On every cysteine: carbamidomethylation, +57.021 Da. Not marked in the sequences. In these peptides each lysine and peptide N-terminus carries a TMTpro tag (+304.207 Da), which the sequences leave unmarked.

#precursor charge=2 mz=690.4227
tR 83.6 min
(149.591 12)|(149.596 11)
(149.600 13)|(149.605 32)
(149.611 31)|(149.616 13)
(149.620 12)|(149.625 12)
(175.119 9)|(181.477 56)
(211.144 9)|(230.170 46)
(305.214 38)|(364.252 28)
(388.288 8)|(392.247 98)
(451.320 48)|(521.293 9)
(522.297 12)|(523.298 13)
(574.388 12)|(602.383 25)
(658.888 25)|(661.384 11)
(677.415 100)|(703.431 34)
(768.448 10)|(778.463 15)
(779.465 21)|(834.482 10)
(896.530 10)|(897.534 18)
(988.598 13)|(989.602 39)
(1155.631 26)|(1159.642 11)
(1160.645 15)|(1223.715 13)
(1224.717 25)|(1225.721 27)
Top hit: SPLTPEK [fairly high]
PTMs: only the fixed ones; Elemental formula: C50[13C]14H108N10[15N]4O18; Calculated monoisotopic mass: 1378.8317 Da; Precursor error: -0.6 ppm; Intensity explained: 42%
What each peak is: tag ion at 305.214 | a1 at 364.252 | b1 at 392.247 | y1 at 451.320 | a3 at 574.388 | b3 at 602.383 | y3 at 677.415 | b4 at 703.431 | y4 at 778.463 | y6 at 988.598

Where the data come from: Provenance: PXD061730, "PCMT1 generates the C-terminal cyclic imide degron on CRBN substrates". Species in the dataset: Homo sapiens and Mus musculus. Proteins were digested with trypsin. Precursors were fragmented using HCD; instrument: Orbitrap Eclipse.